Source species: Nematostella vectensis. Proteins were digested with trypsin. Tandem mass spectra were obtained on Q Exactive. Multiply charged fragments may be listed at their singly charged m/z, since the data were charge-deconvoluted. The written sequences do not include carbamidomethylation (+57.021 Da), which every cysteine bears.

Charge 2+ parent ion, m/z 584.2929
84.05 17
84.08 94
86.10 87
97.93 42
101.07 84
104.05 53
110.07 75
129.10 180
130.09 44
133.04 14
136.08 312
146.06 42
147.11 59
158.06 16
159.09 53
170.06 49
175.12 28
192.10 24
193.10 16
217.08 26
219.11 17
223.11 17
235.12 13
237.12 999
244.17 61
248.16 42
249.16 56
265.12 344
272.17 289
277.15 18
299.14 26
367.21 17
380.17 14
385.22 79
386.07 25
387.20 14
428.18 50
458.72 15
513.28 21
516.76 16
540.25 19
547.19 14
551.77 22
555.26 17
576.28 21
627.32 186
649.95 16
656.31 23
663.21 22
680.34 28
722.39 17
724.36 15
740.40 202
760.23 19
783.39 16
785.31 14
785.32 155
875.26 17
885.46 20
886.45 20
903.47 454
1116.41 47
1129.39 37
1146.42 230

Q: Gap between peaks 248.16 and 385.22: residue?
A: Gap 137.06: histidine (H), residue mass 137.06.

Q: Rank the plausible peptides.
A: TYYLNQHTK - 99%

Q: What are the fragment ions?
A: 147.11 -> y1, 248.16 -> y2, 385.22 -> y3, 513.28 -> y4, 627.32 -> y5, 740.40 -> y6, 903.47 -> y7, 265.12 -> b2, 428.18 -> b3, 129.10 -> y1-H2O, 130.09 -> y1-NH3, 367.21 -> y3-H2O, 722.39 -> y6-H2O, 885.46 -> y7-H2O, 886.45 -> y7-NH3, 237.12 -> a2, 249.16 -> int YL-CO, 277.15 -> int YL, 380.17 -> int NQH, 84.05 -> imm Q-NH3, 84.08 -> imm K-NH3, 86.10 -> imm L/I, 101.07 -> imm Q, 110.07 -> imm H, 136.08 -> imm Y

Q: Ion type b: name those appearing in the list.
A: b2 and b3.

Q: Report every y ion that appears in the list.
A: y1, y2, y3, y4, y5, y6 and y7.

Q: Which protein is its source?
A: Peptidyl-prolyl cis-trans isomerase (NEMVEDRAFT_v1g170242, A7SG38), residues 19 to 27.